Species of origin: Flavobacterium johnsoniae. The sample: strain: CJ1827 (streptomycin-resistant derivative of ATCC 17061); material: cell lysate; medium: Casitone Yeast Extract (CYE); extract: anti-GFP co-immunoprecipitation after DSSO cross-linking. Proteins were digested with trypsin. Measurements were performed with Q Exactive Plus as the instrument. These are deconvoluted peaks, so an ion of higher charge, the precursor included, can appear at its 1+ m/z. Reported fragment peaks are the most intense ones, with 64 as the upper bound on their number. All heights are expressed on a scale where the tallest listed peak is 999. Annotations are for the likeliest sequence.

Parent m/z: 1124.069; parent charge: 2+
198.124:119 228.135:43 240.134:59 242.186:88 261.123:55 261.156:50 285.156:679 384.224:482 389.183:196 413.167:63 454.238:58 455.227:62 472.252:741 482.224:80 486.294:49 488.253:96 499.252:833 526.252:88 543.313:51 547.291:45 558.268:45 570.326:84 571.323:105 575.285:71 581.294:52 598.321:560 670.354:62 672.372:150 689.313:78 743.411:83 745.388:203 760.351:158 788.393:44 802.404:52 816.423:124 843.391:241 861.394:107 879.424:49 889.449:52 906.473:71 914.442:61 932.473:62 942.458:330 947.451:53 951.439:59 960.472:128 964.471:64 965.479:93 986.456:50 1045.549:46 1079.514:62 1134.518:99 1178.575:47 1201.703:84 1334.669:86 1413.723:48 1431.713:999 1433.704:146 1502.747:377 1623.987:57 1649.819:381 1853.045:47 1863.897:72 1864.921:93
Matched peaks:
261.16,y2
472.25,y4
571.32,y5
672.37,y6
743.41,y7
906.47,y8
1334.67,y12
1431.71,y13
1502.75,y14
1649.82,y15
1863.90,y17
285.16,b2
384.22,b3
499.25,b4
598.32,b5
745.39,b6
816.42,b7
454.24,y4-H2O
455.23,y4-NH3
889.45,y8-NH3
482.22,b4-NH3
581.29,b5-NH3
570.33,a5
413.17,int(PGEE)
526.25,int(PGEEI)
689.31,int(PGEEIY)
Best candidate: [+57.0215]-INVDVFAPGEEIYATVPNNK (prob. 70%)